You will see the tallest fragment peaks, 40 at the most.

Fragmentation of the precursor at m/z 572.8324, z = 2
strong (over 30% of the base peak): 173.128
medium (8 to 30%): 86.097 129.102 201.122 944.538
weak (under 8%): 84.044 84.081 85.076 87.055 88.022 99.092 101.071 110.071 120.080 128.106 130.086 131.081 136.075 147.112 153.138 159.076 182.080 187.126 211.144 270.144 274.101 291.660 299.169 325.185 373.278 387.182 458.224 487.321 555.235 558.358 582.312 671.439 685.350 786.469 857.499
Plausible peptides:
#1 TVSADLANLLK [99%]
Mods: none
Molecular formula: C50H89N13O17
Mass error: +0.3 ppm
Intensity explained: 74%
Residues whose order the peaks leave open: T1-V2
Fragment ions: [(147.112, "y1"), (373.278, "y3"), (487.321, "y4"), (558.358, "y5"), (671.439, "y6"), (786.469, "y7"), (857.499, "y8"), (944.538, "y9"), (201.122, "b2"), (129.102, "y1-H2O"), (130.086, "y1-NH3"), (270.144, "b3-H2O"), (173.128, "a2"), (131.081, "internal SA-CO"), (159.076, "internal SA"), (274.101, "internal SAD"), (299.169, "internal LAN"), (84.081, "imm. K-NH3"), (86.097, "imm. L/I"), (87.055, "imm. N")]

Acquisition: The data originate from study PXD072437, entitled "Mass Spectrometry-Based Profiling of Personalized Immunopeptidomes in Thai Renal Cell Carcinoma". The sample was taken from Homo sapiens. Experimental condition: material: kidney tumour tissue; clinical group: renal cell carcinoma; extract: HLA class I immunopeptides (W6/32 immunoprecipitation); fraction: 7. Measurement was carried out with no protease digestion. Analysis was carried out on Q Exactive HF.